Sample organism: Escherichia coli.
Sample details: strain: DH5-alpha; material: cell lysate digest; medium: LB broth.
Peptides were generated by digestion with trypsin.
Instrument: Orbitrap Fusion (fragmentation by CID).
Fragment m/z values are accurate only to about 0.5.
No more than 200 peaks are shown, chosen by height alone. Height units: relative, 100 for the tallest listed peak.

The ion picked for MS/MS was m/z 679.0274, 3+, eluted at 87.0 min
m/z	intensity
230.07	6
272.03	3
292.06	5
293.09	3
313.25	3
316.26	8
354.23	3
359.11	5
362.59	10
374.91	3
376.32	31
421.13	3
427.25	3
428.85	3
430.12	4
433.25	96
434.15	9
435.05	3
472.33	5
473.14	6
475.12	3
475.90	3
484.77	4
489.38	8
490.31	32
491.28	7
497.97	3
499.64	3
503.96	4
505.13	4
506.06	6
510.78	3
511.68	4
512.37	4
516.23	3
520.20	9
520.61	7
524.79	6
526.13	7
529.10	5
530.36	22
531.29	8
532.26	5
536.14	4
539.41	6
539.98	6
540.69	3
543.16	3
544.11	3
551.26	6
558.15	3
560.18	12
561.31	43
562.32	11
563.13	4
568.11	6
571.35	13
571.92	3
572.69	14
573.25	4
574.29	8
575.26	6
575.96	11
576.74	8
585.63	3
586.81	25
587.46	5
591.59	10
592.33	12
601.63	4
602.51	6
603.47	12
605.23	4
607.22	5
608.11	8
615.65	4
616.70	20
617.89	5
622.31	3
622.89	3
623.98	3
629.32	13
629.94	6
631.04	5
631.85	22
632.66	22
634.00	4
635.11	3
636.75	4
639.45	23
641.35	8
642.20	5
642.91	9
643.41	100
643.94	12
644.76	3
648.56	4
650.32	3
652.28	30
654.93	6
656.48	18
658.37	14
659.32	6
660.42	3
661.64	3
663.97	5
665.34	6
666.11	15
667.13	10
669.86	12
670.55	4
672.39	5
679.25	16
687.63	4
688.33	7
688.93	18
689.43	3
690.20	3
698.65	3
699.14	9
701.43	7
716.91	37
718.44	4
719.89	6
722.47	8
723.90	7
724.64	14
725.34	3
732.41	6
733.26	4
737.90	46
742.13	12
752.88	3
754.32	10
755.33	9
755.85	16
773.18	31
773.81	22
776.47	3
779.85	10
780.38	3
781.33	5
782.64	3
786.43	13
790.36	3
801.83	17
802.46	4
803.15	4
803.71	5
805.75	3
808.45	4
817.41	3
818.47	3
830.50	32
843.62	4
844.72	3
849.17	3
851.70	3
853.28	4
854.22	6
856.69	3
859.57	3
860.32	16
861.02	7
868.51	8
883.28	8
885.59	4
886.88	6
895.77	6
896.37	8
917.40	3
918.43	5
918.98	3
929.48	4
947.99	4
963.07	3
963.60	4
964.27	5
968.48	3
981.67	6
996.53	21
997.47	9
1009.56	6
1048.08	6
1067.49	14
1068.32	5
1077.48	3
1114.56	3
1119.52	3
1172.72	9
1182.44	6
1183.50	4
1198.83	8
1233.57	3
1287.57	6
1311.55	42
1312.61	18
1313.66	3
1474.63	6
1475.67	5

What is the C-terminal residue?
Lysine (K)

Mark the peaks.
ion	m/z
y_1+ +K[+229.1629]	376.32
y_2+ +G	433.25
y_3+ +Q	561.31
y_6+ +DEY	968.48
y_7++ +A	520.20
y_9++ +EI	641.35
y_10++ +D	699.14
y_11++ +L	755.85
y_13++ +PI	860.32
y_14++ +A	896.37
b_6+	639.45
b_7+ +D	754.32
b_9+ +EI	996.53
b_10+ +A	1067.49
b_12+ +DE	1311.55
b_12++	656.48
b_13+ +Y	1474.63
b_13++	737.90
b_14++ +Q	801.83
b_15++ +G	830.50
y_2+ M+1	434.15
y_3+ M+1	562.32
b_9+ M+1	997.47
b_10+ M+1	1068.32
b_12+ M+1	1312.61
b_13+ M+1	1475.67

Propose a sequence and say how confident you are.
MIAPILDEIADEYQGK[+229.1629] (confidence 0.99)

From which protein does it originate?
Thioredoxin 1 (trxA, P0AA27), residues 38 to 53.

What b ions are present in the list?
b6, b7, b9, b10, b12, b13, b14 and b15.

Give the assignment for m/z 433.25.
That peak, m/z 433.25, is y_2+: the last 2 residues (GK), charge 1+.

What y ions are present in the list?
y1, y2, y3, y6, y7, y9, y10, y11, y13 and y14.